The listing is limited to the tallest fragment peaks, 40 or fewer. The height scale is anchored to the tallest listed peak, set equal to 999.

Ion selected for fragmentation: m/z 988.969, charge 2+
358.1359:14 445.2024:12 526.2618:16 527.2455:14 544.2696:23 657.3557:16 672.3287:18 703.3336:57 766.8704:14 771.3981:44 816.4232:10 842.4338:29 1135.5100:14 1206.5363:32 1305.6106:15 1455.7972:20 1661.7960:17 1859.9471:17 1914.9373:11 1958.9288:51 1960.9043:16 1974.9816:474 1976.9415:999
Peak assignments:
ion	m/z
y6	703.3336
y7	816.4232
y10	1135.5100
y11	1206.5363
y12	1305.6106
y14^2	766.8704
b5	445.2024
b6	544.2696
b7	672.3287
b8	771.3981
b9	842.4338
b6-H2O	526.2618
b6-NH3	527.2455
Best hit: STGAQVQVAGDM(+15.99)LPNSTER
Chance of being right: 0.90
Modified residues: oxidation on M12 | Monoisotopic mass: 1975.9269 Da | Explained intensity: 16% | Neutral mass: 1975.923 Da | Cleavage: one end was not made by the enzyme

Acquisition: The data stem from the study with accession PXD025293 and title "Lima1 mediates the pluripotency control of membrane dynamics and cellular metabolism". This one is from Mus musculus. Sample details: treatment: proximity-dependent biotinylation of Lima1 interactors; extract: anti-biotin antibody enrichment of biotinylated peptides. Protease used: trypsin. Data acquired on timsTOF Pro. The peak lists were processed by MaxQuant, which moves fragments of known charge to their 1+ m/z.